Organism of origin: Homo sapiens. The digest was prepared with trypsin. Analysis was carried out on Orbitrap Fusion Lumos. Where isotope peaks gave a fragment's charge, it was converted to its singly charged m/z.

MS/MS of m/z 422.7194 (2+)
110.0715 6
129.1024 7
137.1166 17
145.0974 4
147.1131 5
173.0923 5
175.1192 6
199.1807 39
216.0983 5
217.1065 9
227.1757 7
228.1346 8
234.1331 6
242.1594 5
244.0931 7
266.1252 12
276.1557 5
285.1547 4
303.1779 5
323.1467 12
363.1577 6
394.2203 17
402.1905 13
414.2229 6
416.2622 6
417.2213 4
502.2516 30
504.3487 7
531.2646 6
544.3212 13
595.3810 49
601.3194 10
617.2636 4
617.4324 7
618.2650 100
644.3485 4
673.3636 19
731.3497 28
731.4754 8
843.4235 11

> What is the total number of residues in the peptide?
The peptide is 7 residues long.

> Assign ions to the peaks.
618.2650 (y5), 199.1807 (a2), 731.3497 (y6), 137.1166 (y1-H2O), 402.1905 (y3), 227.1757 (b2), 242.1594 (y2)

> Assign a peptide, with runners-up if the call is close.
1) IISEC(+57.02)SK(+8.01): strong, 95%

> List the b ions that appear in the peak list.
b2.

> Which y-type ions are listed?
y2, y3, y5 and y6.

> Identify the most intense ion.
You are looking at y5 at m/z 618.2650, which corresponds to the last 5 residues (SECSK), charge 1+.

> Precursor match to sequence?
The error is -1.1 ppm, given a calculated m/z of 422.7199.